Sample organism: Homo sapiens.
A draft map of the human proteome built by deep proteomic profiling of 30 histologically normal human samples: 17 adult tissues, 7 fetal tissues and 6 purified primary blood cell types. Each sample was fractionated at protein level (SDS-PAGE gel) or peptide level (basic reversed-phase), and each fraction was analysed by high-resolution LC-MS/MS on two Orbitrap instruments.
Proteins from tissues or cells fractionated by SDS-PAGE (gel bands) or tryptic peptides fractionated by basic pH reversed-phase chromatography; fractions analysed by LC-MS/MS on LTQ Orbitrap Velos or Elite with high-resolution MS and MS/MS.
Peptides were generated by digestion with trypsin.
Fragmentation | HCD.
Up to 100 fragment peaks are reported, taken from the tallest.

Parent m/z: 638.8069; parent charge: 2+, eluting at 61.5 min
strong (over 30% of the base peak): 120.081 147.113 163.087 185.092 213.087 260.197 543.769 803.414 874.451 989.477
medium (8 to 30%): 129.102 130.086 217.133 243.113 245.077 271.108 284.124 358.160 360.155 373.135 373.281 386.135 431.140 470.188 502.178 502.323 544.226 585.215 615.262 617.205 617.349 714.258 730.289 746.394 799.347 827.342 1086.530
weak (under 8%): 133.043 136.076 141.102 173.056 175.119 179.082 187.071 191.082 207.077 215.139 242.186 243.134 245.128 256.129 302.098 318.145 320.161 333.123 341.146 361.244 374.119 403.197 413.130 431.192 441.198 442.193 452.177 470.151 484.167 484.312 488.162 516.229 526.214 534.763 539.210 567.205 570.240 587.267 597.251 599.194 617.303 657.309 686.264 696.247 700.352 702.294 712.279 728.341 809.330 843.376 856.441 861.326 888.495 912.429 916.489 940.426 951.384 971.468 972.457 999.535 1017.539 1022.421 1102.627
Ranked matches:
- [Carbamyl]-FPDAGEDELLK 99%
PTMs: carbamylation on the N-terminus
Chemical formula: C56H85N13O21
Theoretical neutral mass: 1275.5983 Da
Precursor error: +0.7 ppm
Bond coverage: 10 of 10
From protein: Ras GTPase-activating-like protein IQGAP1 (IQGAP1, P46940)
Protein positions: 1175-1185
Taxon: Homo sapiens
Observed mass: 1275.599 Da
Matched peaks: {"989.477": "y9", "874.451": "y8", "213.087": "internal PD", "543.769": "y10(2+)", "803.414": "y7", "120.081": "imm. F", "147.113": "y1", "163.087": "a1", "185.092": "internal PD-CO", "260.197": "y2", "284.124": "internal PDA", "129.102": "y1-H2O", "1086.530": "y10", "130.086": "y1-NH3", "502.323": "y4", "373.281": "y3", "617.349": "y5", "585.215": "internal PDAGED", "358.160": "internal DEL", "470.188": "internal PDAGE", "746.394": "y6", "245.077": "internal ED", "431.140": "internal GEDE", "373.135": "internal DAGE", "971.468": "y9-H2O", "191.082": "b1", "243.134": "internal EL", "242.186": "y2-H2O", "302.098": "internal GED", "534.763": "y10-H2O(2+)", "187.071": "internal DA", "341.146": "internal PDAG", "972.457": "y9-NH3", "484.312": "y4-H2O", "215.139": "internal EL-CO", "374.119": "internal EDE", "856.441": "y8-H2O"}